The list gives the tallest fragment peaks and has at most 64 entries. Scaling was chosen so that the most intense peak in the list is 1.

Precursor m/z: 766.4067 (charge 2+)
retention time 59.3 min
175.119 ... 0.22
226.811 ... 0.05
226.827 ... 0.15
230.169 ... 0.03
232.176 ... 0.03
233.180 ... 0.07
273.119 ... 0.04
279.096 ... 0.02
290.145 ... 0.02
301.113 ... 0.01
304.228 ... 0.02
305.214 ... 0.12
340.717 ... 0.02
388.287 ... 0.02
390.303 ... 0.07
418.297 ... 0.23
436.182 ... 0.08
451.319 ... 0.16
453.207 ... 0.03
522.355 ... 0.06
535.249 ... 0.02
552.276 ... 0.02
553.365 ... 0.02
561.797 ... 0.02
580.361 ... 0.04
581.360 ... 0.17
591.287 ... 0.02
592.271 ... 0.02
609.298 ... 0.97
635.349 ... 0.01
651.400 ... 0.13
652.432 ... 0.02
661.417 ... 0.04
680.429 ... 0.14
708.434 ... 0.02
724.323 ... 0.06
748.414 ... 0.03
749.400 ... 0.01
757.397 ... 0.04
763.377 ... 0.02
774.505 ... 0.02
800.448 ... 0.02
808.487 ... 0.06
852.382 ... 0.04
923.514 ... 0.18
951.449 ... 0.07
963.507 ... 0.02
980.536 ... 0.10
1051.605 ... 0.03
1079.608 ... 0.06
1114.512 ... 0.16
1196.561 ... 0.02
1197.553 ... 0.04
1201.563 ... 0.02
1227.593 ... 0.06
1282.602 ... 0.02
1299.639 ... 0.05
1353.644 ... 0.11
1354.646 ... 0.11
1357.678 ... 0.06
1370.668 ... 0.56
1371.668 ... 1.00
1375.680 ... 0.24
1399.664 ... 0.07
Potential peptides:
1. [+304.2071]-LYVQDGVYDR (0.99)
Mods: a TMTpro tag on the N-terminus
Formula: C63[13C]7H107N15[15N]2O21
Intensity explained: 48%
Bonds covered: 9 of 9
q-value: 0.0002
Residues whose order the peaks leave open: none
Labelled peaks:
m/z 609.30: y5
m/z 418.30: b1
m/z 175.12: y1
m/z 923.51: b5
m/z 581.36: b2
m/z 1114.51: y9
m/z 680.43: b3
m/z 305.21: intact tag
m/z 980.54: b6
m/z 436.18: y3-NH3
m/z 951.45: y8
m/z 390.30: a1
m/z 1079.61: b7
m/z 724.32: y6
m/z 808.49: b4
m/z 757.40: precursor-H2O++
m/z 852.38: y7
m/z 273.12: y2-NH3
m/z 1051.61: a7
m/z 453.21: y3
m/z 279.10: YD internal
m/z 290.15: y2
m/z 553.37: a2
m/z 591.29: y5-H2O
m/z 552.28: y4
m/z 592.27: y5-NH3
m/z 963.51: b6-NH3
m/z 535.25: y4-NH3
m/z 652.43: a3
m/z 301.11: QDG internal

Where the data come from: The proteins underwent trypsin digestion. The spectra were recorded on Orbitrap Fusion Lumos.